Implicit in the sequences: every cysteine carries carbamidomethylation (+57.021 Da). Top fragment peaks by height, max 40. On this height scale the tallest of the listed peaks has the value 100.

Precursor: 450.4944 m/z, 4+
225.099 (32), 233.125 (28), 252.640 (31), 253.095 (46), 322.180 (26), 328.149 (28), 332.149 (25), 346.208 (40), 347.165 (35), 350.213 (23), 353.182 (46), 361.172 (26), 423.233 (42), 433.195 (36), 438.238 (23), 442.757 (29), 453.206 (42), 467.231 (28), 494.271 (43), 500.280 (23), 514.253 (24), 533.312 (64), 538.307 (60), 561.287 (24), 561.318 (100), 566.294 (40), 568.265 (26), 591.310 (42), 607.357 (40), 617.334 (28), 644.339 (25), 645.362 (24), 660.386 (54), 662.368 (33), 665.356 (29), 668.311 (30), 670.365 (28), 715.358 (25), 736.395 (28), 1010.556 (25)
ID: AHHSVASVSLDHLVAQK - highly likely, 90%
Modified residues: none | Monoisotopic mass: 1797.9486 Da | Error: -0.0 ppm | Explained intensity: 14% | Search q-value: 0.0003
Annotation:
225.099 32 unassigned
233.125 28 unassigned
252.640 31 unassigned
253.095 46 unassigned
322.180 26 unassigned
328.149 28 b3-H2O
332.149 25 unassigned
346.208 40 y3
347.165 35 unassigned
350.213 23 unassigned
353.182 46 unassigned
361.172 26 unassigned
423.233 42 y12(3+)
433.195 36 b4
438.238 23 unassigned
442.757 29 unassigned
453.206 42 unassigned
467.231 28 unassigned
494.271 43 unassigned
500.280 23 unassigned
514.253 24 b5-H2O
533.312 64 unassigned
538.307 60 unassigned
561.287 24 unassigned
561.318 100 unassigned
566.294 40 unassigned
568.265 26 unassigned
591.310 42 unassigned
607.357 40 unassigned
617.334 28 unassigned
644.339 25 unassigned
645.362 24 unassigned
660.386 54 unassigned
662.368 33 unassigned
665.356 29 unassigned
668.311 30 unassigned
670.365 28 unassigned
715.358 25 unassigned
736.395 28 unassigned
1010.556 25 y9

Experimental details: Species: Arabidopsis thaliana. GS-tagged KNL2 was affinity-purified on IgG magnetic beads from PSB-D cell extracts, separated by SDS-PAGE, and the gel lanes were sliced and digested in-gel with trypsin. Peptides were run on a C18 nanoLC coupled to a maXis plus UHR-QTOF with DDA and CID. Sample details: extract: IgG bead affinity purification, in-gel tryptic digest. Proteins were cut into peptides with trypsin. Note that the instrument was maXis.